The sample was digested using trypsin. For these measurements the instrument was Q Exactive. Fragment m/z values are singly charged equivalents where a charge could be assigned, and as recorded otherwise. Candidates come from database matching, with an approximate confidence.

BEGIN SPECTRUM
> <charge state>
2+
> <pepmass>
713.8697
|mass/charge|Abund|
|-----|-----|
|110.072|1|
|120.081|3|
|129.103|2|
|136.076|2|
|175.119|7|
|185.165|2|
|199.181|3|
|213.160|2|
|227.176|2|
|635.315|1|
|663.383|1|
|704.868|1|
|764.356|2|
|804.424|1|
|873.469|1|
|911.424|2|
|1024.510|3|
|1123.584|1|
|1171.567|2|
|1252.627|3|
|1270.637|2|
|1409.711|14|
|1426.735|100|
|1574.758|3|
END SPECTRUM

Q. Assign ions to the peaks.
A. imm F at 120.081, imm Y at 136.076, y(1) at 175.119, b(5) at 635.315, y(5) at 663.383, precursor-H2O^2 at 704.868, b(6) at 764.356, b(7) at 911.424, b(8) at 1024.510, b(9) at 1123.584, y(9) at 1171.567, b(10) at 1252.627, y(10) at 1270.637, precursor at 1426.735

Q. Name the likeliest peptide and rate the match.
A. RVSYEEFLVER
Estimated confidence: very high
Runners-up: none

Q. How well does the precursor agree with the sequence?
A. That is an error of -0.3 ppm, since the calculated m/z is 713.8699.